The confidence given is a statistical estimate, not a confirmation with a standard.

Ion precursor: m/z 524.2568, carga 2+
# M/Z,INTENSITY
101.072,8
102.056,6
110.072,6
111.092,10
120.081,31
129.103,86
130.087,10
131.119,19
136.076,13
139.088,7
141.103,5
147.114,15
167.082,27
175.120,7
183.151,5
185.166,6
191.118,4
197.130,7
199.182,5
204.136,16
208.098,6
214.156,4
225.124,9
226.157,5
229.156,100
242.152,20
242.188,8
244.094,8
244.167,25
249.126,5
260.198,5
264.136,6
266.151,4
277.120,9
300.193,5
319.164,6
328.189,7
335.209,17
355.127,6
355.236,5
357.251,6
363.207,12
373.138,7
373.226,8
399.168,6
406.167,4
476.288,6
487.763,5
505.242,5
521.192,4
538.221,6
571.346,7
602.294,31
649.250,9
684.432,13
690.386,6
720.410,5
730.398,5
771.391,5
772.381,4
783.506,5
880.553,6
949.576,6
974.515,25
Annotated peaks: 229.156 [y2], 300.193 [y3], 771.391 [y7], 277.120 [b2], 406.167 [b3], 521.192 [b4], 649.250 [b5], 249.126 [a2], 355.127 [internal-EDQ-H2O], 373.138 [internal-EDQ], 101.072 [immonium Q], 102.056 [immonium E], 120.081 [immonium F]
Best hit: FEEDQVAPL [0.99]
Theoretical neutral mass: 1046.4920 Da | Share of listed intensity explained: 27% | Bond coverage: 6 of 8 | Protein match: Intermediate cleaving peptidase 55 (ICP55, P40051) | Protein positions: 503-511 | Organism: Saccharomyces cerevisiae
Apparently also in the isolation window: LQLLKPFKPWDGK [z=3] - 147.114 [y1], 204.136 [y2], 242.152 [b2], 319.164 [y3], 355.236 [b3], 505.242 [y4], 602.294 [y5], 974.515 [y8]

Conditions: organism=Saccharomyces cerevisiae. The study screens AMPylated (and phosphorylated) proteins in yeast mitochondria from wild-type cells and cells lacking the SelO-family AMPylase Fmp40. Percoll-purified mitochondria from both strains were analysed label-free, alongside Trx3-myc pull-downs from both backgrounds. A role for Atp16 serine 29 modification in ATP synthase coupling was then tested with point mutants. Experimental condition: material: mitochondria; genotype: fmp40 deletion; method: Orbitrap Exploris 480, DDA positive mode. Peptides were generated by digestion with trypsin. The fragments were produced by HCD.